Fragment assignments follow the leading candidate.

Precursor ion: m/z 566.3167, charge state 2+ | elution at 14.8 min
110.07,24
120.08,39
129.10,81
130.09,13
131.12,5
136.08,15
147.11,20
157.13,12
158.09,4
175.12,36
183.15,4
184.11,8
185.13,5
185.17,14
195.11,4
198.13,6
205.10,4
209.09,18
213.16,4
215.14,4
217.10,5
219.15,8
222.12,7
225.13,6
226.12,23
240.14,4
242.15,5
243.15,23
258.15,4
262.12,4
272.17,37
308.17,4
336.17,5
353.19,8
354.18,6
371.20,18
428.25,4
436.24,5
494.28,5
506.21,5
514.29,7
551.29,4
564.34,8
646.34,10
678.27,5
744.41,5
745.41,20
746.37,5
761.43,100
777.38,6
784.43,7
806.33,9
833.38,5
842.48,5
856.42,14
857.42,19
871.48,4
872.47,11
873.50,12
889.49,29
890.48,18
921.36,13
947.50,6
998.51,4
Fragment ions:
- Imm-F, 120.08
- y1-NH3, 158.09
- y1, 175.12
- b2-H2O, 225.13
- b2-NH3, 226.12
- b2, 243.15
- b3-H2O, 353.19
- b3-NH3, 354.18
- b3, 371.20
- y7-H2O(2+), 436.24
- y4, 551.29
- y6-NH3, 744.41
- y6, 761.43
- y7-H2O, 871.48
- y7-NH3, 872.47
- y7, 889.49
ID: NKQPLQTFR [very high]
Mods: none | Formula: C50H82N16O14 | Theoretical neutral mass: 1130.6196 Da | Error: -0.7 ppm | Backbone bonds with an ion: 4 of 8 | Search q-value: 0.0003 | Neutral mass: 1130.619 Da

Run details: Cleavage enzyme: trypsin. Fragment ions were generated by HCD.